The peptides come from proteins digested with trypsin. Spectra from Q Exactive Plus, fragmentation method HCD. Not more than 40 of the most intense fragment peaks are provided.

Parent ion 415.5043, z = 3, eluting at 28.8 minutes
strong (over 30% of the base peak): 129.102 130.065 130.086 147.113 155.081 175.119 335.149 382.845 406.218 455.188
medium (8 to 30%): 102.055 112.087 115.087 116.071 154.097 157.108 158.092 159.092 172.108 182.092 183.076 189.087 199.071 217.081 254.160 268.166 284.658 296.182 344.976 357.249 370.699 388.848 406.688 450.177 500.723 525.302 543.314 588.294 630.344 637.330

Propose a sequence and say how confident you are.
1) RRWS[Phospho]EDC[Carbamidomethyl]R (99%)

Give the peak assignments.
102.055 immonium E | 112.087 immonium R-NH3 | 157.108 b2++ | 158.092 y1-NH3+ | 159.092 immonium W | 175.119 y1+ | 217.081 y3-NH3++ | 284.658 b4-H3PO4++ | 296.182 b2-NH3+ | 335.149 y2+ | 382.845 p-H3PO4+++ | 406.688 b6-H3PO4++ | 450.177 y3+

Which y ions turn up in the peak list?
y1, y2 and y3.